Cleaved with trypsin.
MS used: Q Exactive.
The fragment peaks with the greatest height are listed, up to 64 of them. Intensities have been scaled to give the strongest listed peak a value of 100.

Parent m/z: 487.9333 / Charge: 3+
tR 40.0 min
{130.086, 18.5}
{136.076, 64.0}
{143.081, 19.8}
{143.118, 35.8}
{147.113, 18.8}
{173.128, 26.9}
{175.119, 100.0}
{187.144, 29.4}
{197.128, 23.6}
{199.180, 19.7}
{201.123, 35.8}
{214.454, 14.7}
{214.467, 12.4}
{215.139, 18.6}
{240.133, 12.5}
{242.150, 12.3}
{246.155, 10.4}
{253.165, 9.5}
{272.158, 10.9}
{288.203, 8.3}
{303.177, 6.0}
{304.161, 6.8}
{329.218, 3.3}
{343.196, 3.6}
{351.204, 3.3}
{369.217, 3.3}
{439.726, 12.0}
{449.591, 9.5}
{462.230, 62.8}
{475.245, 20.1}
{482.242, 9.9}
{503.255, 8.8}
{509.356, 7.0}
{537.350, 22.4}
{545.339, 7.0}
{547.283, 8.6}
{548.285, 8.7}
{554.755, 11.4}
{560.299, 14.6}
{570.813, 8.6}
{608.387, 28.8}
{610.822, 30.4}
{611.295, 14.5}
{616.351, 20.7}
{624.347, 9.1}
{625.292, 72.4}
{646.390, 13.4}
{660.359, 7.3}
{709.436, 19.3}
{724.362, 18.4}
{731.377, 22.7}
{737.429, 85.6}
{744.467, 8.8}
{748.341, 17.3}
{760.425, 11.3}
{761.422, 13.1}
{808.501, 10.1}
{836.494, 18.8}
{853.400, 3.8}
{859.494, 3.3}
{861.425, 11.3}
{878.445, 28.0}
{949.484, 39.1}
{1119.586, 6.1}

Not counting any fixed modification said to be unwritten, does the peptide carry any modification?
No, there is none to report.

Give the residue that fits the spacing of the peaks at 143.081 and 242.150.
Gap: 99.069 | Match: valine (V) | Residue mass: 99.068

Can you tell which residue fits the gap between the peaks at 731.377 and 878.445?
The spacing of 147.068 matches phenylalanine (F), whose residue mass is 147.068.

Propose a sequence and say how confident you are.
AAVTGIAFDKNQAR [99%]

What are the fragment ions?
175.119: y1 +R | 246.155: y2 +A | 616.351: y5 +KNQ | 731.377: y6 +D | 878.445: y7 +F | 439.726: y7^2 | 949.484: y8 +A | 475.245: y8^2 | 1119.586: y10 +GI | 560.299: y10^2 | 610.822: y11^2 +T | 660.359: y12^2 +V | 143.081: b2 +AA | 242.150: b3 +V | 343.196: b4 +T | 861.425: y7-17 | 272.158: internal-AVT

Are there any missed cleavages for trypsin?
1 skipped, after K10.

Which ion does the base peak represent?
It is y1 at m/z 175.119: the last residue (R), charge 1+.

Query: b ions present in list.
b2, b3 and b4.